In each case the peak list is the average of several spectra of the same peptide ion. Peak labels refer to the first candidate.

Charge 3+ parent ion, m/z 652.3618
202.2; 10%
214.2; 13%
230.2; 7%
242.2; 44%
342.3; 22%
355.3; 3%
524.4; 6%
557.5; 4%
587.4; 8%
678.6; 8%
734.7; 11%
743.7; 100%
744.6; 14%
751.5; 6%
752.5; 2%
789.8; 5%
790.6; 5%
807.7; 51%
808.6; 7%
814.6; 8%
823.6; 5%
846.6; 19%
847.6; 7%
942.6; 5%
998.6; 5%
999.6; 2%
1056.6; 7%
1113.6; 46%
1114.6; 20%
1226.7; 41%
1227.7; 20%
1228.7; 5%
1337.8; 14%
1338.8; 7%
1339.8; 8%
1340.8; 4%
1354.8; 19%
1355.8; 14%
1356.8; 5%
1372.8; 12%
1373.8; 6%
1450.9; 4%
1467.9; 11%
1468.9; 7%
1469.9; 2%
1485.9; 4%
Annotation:
846.6  y_7
1372.8  y_12
1485.9  y_13 +I
743.7  y_13 2+
807.7  y_14 2+ +Q
342.3  b_3 +DLL
242.2  y_2-H2O
1056.6  y_9-NH3
1354.8  y_12-H2O
1467.9  y_13-H2O
734.7  y_13-H2O 2+
847.6  y_7 13C
1355.8  y_12-H2O 13C
1373.8  y_12 13C
Candidate: DLLQIGNQARPNIFDLK
Confidence in the match: fairly high
PTMs: none
Calculated monoisotopic mass: 1954.0636 Da
Intensity explained: 52%
Backbone bonds with an ion: 4 of 16
Stretches of unproven order: D1-L3, G6-R10, P11-K17

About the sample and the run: Sample organism: Zea mays. Fragmented by HCD. Fragment m/z values are accurate only to about 0.5.